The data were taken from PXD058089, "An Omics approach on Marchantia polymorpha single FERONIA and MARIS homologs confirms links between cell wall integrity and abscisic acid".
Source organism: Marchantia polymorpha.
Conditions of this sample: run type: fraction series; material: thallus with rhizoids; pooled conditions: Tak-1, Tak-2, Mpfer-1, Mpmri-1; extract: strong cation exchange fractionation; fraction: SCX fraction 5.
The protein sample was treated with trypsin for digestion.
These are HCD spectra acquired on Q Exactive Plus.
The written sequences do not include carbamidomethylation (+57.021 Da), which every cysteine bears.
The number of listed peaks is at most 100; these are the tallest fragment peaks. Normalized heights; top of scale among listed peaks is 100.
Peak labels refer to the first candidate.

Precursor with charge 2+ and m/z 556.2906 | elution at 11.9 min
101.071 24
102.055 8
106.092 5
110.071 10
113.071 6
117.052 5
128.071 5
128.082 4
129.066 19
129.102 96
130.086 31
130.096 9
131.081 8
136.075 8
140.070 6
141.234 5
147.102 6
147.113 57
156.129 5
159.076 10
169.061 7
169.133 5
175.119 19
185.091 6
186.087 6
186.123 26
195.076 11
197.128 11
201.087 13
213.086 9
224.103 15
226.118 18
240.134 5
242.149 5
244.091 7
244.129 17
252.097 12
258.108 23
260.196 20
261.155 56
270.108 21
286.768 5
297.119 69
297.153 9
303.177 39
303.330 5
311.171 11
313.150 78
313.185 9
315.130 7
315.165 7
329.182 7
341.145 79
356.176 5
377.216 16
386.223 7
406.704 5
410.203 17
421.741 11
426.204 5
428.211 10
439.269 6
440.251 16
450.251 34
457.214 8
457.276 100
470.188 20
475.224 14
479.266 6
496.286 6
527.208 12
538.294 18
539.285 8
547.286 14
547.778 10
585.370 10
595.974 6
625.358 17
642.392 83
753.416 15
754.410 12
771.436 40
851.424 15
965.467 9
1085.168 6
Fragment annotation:
147.113,y1
261.155,y2
457.276,y4
585.370,y5
642.392,y6
771.436,y7
386.223,y7++
421.741,y8++
450.251,y9++
213.086,b2
270.108,b3
341.145,b4
470.188,b5
527.208,b6
851.424,b9
965.467,b10
129.102,y1-H2O
130.086,y1-NH3
244.129,y2-NH3
440.251,y4-NH3
313.185,y6-NH3++
754.410,y7-NH3
377.216,y7-H2O++
195.076,b2-H2O
252.097,b3-H2O
185.091,a2
313.150,a4
547.286,p-H2O++
547.778,p-NH3++
129.066,int. GA
131.081,int. TG-CO
159.076,int. TG
169.133,int. PV-CO
186.123,int. GK
197.128,int. PV
201.087,int. AE
258.108,int. GAE
297.153,int. EGK-H2O
311.171,int. PVN
315.130,int. GAEG
315.165,int. EGK
101.071,Q immonium
102.055,E immonium
Candidate: (-17.03)-QTGAEGKPVNK - confident
Modifications: cyclisation to pyroglutamate on the N-terminus
Elemental formula: C47H78N14O17
Bonds covered: 8 of 10